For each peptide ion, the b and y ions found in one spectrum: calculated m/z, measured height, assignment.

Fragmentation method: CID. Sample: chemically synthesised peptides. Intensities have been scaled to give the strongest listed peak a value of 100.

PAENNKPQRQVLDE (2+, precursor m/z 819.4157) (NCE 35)
298.140	2	b3
412.183	3	b4
526.226	4	b5
556.807	2	y9++
582.299	4	b10++
631.834	25	b11++
654.321	12	b6
670.849	9	y11++
688.376	35	b12++
735.371	5	y12++
745.889	100	b13++
751.373	1	b7
759.400	4	y6
770.889	4	y13++
984.511	33	y8
1035.533	3	b9
1112.606	4	y9
1163.592	2	b10
1226.649	2	y10
1262.660	1	b11
1340.692	1	y11

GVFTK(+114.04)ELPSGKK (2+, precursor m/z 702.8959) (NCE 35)
275.208	1	y2
304.166	5	b3
315.203	1	y6++
332.229	4	y3
379.724	1	y7++
388.701	4	b6++
405.213	5	b4
419.261	5	y4
445.243	1	b7++
500.793	13	y8++
516.314	92	y5
551.317	41	y9++
624.851	100	y10++
629.398	38	y6
647.351	12	b5
674.385	14	y11++
758.441	40	y7
776.394	10	b6
889.478	48	b7
986.531	3	b8
1000.579	18	y8
1073.563	4	b9
1101.626	13	y9
1130.584	3	b10
1248.695	6	y10
1258.679	10	b11

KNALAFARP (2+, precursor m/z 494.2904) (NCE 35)
243.145	6	b2
272.172	4	y2
281.161	2	y5++
314.182	4	b3
337.703	2	y6++
343.209	12	y3
358.708	3	b7++
427.266	14	b4
430.243	2	y8++
436.759	48	b8++
490.277	6	y4
561.314	44	y5
645.372	5	b6
674.398	42	y6
716.409	2	b7
745.436	45	y7
859.478	100	y8
872.510	4	b8

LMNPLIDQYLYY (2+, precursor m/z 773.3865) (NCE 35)
345.145	9	y2
359.175	5	b3
456.228	1	b4
458.229	1	y3
569.312	11	b5
621.292	3	y4
682.396	100	b6
749.350	7	y5
797.423	2	b7
864.377	66	y6
977.461	9	y7
1088.544	6	b9
1187.598	5	y9
1201.629	18	b10
1364.692	4	b11

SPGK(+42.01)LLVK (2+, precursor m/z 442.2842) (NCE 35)
147.113	10	y1
185.092	13	b2
242.114	3	b3
246.181	12	y2
350.242	9	y6++
359.265	7	y3
398.768	100	y7++
412.219	10	b4
472.349	17	y4
525.303	6	b5
638.387	12	b6
642.455	8	y5
699.476	66	y6
737.456	24	b7
796.529	4	y7